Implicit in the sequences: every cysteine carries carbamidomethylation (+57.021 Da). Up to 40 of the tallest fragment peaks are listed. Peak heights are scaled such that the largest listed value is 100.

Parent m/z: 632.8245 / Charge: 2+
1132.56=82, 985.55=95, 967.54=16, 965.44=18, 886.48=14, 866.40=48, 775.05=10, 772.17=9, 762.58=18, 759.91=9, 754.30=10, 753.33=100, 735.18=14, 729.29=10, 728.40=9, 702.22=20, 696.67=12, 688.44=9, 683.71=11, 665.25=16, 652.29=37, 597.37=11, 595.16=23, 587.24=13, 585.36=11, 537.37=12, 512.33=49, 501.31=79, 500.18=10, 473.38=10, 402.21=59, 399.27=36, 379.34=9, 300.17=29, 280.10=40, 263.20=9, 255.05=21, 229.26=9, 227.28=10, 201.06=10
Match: DLAVLTDSAVFN
Est. probability: 99%
Mods: none
Molecular formula: C56H89N13O20
Share of listed intensity explained: 63%
Bonds covered: 9 of 11
From protein: Heat shock protein 60, mitochondrial (hsp60, Q09864)
Observed mass: 1263.634 Da
Stretches of unproven order: D1-L2, S8-A9
Interpreted peaks: y2 = 280.10, y3 = 379.34, y5 = 537.37, y6 = 652.29, y7 = 753.33, y8 = 866.40, y9 = 965.44, b2 = 229.26, b3 = 300.17, b4 = 399.27, b5 = 512.33, b7 = 728.40, b9 = 886.48, b10 = 985.55, b11 = 1132.56, y2-NH3 = 263.20, b10-H2O = 967.54, a2 = 201.06, a6 = 585.36, y7 iso1 = 754.30

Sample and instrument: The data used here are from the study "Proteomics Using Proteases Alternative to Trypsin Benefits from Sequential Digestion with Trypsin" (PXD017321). The sample originates from Schizosaccharomyces pombe OY26. Conditions of this sample: strain: oy26; material: whole cell lysate; extract: in-gel digest with AspN. Digestion: Asp-N. The peptide ions were fragmented by CID; the mass spectrometer was LTQ Orbitrap Elite. Fragment tolerance: 0.5 m/z.